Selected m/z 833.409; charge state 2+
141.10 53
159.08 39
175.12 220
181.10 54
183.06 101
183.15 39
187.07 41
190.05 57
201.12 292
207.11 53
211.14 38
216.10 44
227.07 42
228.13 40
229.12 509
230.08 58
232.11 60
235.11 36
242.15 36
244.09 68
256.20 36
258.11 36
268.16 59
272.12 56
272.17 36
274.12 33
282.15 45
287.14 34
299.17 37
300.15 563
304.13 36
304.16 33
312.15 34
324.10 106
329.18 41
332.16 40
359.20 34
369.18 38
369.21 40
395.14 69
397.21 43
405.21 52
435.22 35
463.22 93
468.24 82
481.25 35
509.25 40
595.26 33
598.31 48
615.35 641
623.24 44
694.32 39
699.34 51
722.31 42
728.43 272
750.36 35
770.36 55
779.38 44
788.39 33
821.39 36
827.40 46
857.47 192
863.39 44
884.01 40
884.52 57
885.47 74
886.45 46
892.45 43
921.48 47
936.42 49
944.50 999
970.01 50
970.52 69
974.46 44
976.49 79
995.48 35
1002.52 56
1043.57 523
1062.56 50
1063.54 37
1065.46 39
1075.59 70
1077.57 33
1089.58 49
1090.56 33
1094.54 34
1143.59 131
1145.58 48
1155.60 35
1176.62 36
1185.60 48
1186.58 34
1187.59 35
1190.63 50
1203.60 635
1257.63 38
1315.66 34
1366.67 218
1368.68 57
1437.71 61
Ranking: {"DLAYC(+57.02)VSQ(+0.98)LPLTER": "confident"}
PTMs: carbamidomethylation on C5 and deamidation on Q8; Neutral mass: 1664.803 Da
Annotation:
mz,ion
175.12,y1
183.15,int(LP-CO)
201.12,a2
207.11,int(AY-CO)
211.14,int(LP)
229.12,b2
235.11,int(AY)
282.15,b3-H2O
287.14,y2-NH3
300.15,b3
304.16,y2
324.10,int(YC(+57.02))
395.14,int(AYC(+57.02))
405.21,y3
435.22,a4
463.22,b4
598.31,y5-NH3
615.35,y5
623.24,b5
694.32,a6
722.31,b6
728.43,y6
857.47,y7
944.50,y8
1043.57,y9
1185.60,y10-H2O
1186.58,y10-NH3
1187.59,y10-NH3 M+1
1203.60,y10
1366.67,y11
1437.71,y12

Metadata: The analysed material came from Homo sapiens. The sample: run type: fraction series; strain: Jurkat; material: cell lysate; extract: ubiquitinated peptides (COFRADIC enrichment); method: Q Exactive. Proteolysis was carried out with trypsin. Precursors were fragmented using HCD.